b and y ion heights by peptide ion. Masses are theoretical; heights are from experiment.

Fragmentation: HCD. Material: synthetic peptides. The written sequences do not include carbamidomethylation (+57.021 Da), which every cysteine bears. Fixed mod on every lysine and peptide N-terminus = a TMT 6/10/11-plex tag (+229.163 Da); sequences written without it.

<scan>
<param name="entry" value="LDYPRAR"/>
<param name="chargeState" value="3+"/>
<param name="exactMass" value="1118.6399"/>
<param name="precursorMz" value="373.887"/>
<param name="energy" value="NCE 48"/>
<masses>175.1190 201.6322 246.1561 250.1586 331.6903 343.2543 389.2037 402.2572 458.2812 499.3099 621.3445 662.3733</masses>
<heights>0.89 0.03 0.47 0.33 0.33 0.60 0.02 0.01 1.00 0.05 0.02 0.02</heights>
<annotation>"y1" "y3(2+)" "y2" "y4(2+)" "y5(2+)" "b1" "y6(2+)" "y3" "b2" "y4" "b3" "y5"</annotation>
</scan>

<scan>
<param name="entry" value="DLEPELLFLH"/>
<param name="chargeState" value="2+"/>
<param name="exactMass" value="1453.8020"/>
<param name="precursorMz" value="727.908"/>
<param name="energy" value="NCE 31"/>
<masses>156.0768 269.1608 345.1971 416.2292 458.2812 529.3133 587.3238 642.3973 813.4192 868.4927 926.5032 1039.5873 1186.6558 1299.7397</masses>
<heights>1.00 0.34 0.04 0.15 0.02 0.04 0.19 0.02 0.15 0.02 0.22 0.23 0.21 0.19</heights>
<annotation>"y1" "y2" "b1" "y3" "b2" "y4" "b3" "y5" "b5" "y7" "b6" "b7" "b8" "b9"</annotation>
</scan>

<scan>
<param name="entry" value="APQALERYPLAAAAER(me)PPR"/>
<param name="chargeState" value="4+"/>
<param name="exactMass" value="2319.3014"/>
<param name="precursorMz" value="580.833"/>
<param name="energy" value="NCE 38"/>
<masses>175.1190 270.1743 272.1717 301.2073 369.2245 370.2141 388.2279 405.7327 441.2512 476.7698 494.6160 498.2954 526.3187 533.3118 537.6302 539.3412 575.3250 579.8271 581.8382 597.3558 599.0040 651.3687 663.3699 668.3839 674.0411 683.7196 684.8955 710.4398 716.0706 720.4141 739.4210 741.4204 755.9326 791.4512 826.9697 839.4824 881.4952 891.4910 898.0023</masses>
<heights>0.34 0.40 0.05 0.60 0.66 0.03 0.05 0.05 0.05 0.10 0.28 0.25 0.08 0.01 0.03 0.07 0.15 0.51 1.00 0.13 0.01 0.05 0.38 0.05 0.21 0.01 0.43 0.04 0.02 0.45 0.05 0.01 0.39 0.24 0.07 0.04 0.04 0.16 0.01</heights>
<annotation>"y1" "y4(2+)" "y2" "b1" "y3" "y6(2+)" "y11(3+)" "y7(2+)" "y8(2+)" "y9(2+)" "y13(3+)" "b7(2+)" "b3" "y10(2+)" "y14(3+)" "y4" "y15(3+)" "b8(2+)" "y11(2+)" "b4" "y16(3+)" "b16(3+)" "y12(2+)" "y5" "y18(3+)" "b17(3+)" "b10(2+)" "b5" "b18(3+)" "b11(2+)" "y6" "y13(2+)" "b12(2+)" "b13(2+)" "b14(2+)" "b6" "y8" "b15(2+)" "y16(2+)"</annotation>
</scan>